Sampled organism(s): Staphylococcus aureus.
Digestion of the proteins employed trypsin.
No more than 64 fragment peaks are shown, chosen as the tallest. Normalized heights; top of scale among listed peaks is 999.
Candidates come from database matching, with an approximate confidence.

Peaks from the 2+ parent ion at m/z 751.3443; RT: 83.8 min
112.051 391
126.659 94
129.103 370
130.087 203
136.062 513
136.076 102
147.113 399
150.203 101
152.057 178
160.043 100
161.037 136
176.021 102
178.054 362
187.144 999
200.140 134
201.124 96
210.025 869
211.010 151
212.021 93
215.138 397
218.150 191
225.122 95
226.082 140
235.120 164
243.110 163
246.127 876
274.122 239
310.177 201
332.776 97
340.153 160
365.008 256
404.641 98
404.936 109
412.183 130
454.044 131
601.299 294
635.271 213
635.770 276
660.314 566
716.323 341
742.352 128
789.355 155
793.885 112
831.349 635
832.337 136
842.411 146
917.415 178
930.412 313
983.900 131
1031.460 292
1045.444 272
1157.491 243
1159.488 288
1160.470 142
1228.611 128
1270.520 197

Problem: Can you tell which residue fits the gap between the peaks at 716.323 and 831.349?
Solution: The residue mass of aspartate (D) is 115.027, which matches the gap of 115.026.

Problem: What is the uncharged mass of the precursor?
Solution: Taking the proton mass 1.00728 off the m/z and then multiplying by 2 gives 1500.674 Da.

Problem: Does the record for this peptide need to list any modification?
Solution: Yes (deamidation on N8).

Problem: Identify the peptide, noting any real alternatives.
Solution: TLQNDVDN[Deamidated]GSFYK - 99%

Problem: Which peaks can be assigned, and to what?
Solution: 147.113 [y1] | 310.177 [y2] | 601.299 [y5] | 716.323 [y6] | 831.349 [y7] | 930.412 [y8] | 1159.488 [y10] | 215.138 [b2] | 1045.444 [b10] | 129.103 [y1-H2O] | 130.087 [y1-NH3] | 1270.520 [y11-NH3] | 635.271 [y11-H2O(2+)] | 635.770 [y11-NH3(2+)] | 187.144 [a2] | 136.076 [immonium Y]